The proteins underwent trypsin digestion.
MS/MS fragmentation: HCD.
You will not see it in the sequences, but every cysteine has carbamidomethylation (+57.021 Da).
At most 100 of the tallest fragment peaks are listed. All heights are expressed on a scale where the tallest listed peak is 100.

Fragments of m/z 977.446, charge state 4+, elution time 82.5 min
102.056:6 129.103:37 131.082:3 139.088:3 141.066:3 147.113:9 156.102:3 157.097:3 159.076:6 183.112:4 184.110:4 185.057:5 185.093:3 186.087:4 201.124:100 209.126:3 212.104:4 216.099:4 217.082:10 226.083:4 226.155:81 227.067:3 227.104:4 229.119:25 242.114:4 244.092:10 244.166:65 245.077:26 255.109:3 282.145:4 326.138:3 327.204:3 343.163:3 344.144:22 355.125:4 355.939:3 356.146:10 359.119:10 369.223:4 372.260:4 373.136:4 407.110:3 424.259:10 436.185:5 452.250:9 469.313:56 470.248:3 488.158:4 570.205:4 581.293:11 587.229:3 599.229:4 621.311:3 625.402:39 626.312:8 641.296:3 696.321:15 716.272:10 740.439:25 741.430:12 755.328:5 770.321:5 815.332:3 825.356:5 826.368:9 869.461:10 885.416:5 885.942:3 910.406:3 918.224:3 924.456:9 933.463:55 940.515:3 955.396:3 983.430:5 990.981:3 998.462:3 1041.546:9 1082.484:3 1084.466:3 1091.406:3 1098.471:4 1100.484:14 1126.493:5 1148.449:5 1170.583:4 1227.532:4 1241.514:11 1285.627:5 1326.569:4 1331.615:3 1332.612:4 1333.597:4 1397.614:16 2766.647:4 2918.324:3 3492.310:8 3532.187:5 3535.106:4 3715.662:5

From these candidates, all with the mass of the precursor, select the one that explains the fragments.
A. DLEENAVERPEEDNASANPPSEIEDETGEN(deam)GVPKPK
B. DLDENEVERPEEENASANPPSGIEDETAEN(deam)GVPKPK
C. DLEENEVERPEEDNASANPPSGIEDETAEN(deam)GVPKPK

Result: B, DLDENEVERPEEENASANPPSGIEDETAEN(deam)GVPKPK. Matched b and y fragment ions: 8 for A, 19 for B and 13 for C.

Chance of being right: 99%
Fragment annotation:
m/z 201.124: a2
m/z 226.155: y2-H2O
m/z 244.166: y2
m/z 469.313: y4
m/z 933.463: y18(2+)
m/z 625.402: y6
m/z 129.103: y1-H2O
m/z 245.077: int(DE)
m/z 229.119: b2
m/z 740.439: y7
m/z 344.144: b3
m/z 1100.484: b9
m/z 581.293: int(PPSGIE)
m/z 359.119: int(DEN)
m/z 244.092: int(EN)
m/z 869.461: y8
m/z 217.082: int(DE-CO)
m/z 716.272: b6
m/z 356.146: int(PEE)
m/z 1041.546: y10
m/z 924.456: y18-H2O(2+)
m/z 452.250: int(PPSGI)
m/z 147.113: y1
m/z 102.056: Imm-E
m/z 159.076: int(AS)
m/z 1285.627: y12
m/z 226.083: int(EN-H2O)
m/z 488.158: int(DENE)
m/z 373.136: int(ENE)
m/z 227.104: int(PE)
m/z 282.145: int(PPS)
m/z 184.110: int(NP-CO)
m/z 570.205: b5-NH3
m/z 1170.583: y11
m/z 1326.569: b11
m/z 599.229: int(PEEEN)
m/z 216.099: int(EN-CO)
m/z 355.125: int(ENE-H2O)
m/z 372.260: y3
m/z 186.087: int(NA)
m/z 242.114: int(PSG)
m/z 212.104: int(NP)
m/z 955.396: b17-H2O(2+)
m/z 185.093: int(PS)
m/z 940.515: y9
m/z 587.229: b5
m/z 157.097: int(GV)
m/z 1082.484: b9-H2O
m/z 815.332: b7
m/z 141.066: int(AS-H2O)
m/z 326.138: b3-H2O
m/z 343.163: int(NEV)
m/z 227.067: int(DE-H2O)
m/z 131.082: int(AS-CO)